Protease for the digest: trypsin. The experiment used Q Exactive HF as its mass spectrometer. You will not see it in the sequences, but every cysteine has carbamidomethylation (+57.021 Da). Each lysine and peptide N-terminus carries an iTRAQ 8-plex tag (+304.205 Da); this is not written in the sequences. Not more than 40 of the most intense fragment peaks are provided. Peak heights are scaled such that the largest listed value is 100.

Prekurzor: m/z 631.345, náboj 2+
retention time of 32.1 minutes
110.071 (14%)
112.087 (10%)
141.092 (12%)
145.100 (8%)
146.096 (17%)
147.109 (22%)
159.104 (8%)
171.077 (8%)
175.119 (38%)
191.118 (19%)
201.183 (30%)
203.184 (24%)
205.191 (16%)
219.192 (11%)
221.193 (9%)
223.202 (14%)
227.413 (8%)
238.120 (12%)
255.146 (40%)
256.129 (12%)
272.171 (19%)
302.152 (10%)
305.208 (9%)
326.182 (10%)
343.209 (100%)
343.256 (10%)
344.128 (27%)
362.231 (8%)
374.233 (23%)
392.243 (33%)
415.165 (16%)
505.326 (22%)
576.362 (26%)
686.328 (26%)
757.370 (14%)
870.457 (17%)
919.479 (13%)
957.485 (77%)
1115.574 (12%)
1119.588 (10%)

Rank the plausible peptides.
SLAPMDAPR
Estimated confidence: 99%

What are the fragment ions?
343.21 y3; 255.15 y2-NH3; 175.12 y1; 392.24 b1; 344.13 int PMD; 576.36 b3; 686.33 y6; 505.33 b2; 272.17 y2; 870.46 y8; 415.17 int APMD; 757.37 y7; 919.48 b6; 326.18 y3-NH3; 112.09 imm R-NH3

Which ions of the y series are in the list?
y1, y2, y3, y6, y7 and y8.

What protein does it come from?
Kelch like family member 9 (KLHL9, A0A452FH23), residues 356 to 364 (not unique: other genes encoding it, 2).

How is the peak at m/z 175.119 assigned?
You are looking at y1 at m/z 175.119, which corresponds to the last residue (R), charge 1+.

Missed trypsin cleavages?
Missed sites: 0.